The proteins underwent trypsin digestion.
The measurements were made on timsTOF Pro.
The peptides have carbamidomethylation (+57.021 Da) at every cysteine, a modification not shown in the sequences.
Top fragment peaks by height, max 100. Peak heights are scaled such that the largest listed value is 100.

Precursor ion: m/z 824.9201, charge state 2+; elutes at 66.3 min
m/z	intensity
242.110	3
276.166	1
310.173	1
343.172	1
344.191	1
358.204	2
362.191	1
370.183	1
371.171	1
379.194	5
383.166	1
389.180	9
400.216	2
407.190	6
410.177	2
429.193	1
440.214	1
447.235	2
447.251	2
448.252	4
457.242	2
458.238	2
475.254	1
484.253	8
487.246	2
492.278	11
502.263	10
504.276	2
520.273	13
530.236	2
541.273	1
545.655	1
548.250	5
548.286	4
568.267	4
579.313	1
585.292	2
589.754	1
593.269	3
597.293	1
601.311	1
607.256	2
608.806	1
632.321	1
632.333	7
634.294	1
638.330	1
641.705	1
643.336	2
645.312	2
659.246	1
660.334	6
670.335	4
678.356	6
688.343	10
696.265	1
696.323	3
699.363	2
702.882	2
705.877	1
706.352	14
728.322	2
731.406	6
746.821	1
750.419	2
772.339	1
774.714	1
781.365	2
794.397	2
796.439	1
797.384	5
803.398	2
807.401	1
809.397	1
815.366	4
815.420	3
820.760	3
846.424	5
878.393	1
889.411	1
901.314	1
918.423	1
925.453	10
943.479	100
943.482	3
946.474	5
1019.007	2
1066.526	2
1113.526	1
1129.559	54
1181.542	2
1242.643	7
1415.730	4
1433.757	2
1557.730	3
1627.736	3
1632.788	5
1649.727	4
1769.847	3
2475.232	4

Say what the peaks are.
504.276 -> y4 | 632.333 -> y5 | 731.406 -> y6 | 846.424 -> y7 | 943.482 -> y8 | 1129.559 -> y9 | 1242.643 -> y10 | 407.190 -> b4 | 520.273 -> b5 | 706.352 -> b6 | 803.398 -> b7 | 918.423 -> b8 | 358.204 -> y3-H2O | 487.246 -> y4-NH3 | 242.110 -> b3-H2O | 389.180 -> b4-H2O | 502.263 -> b5-H2O | 688.343 -> b6-H2O | 379.194 -> a4 | 492.278 -> a5 | 678.356 -> a6 | 440.214 -> int PDVQ | 447.235 -> int FLW | 548.286 -> int TFLW | 568.267 -> int PDVQQ | 696.323 -> int PDVQQQ

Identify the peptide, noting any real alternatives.
GTTFLWPDVQQQTK
Confidence: confident

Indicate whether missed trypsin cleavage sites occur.
No, none.

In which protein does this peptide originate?
Inter-alpha-trypsin inhibitor heavy chain H3 (LOC113055484, A0A6P6L296, Carassius auratus), residues 773 to 786.

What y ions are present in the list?
y4, y5, y6, y7, y8, y9 and y10.

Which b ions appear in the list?
b4, b5, b6, b7 and b8.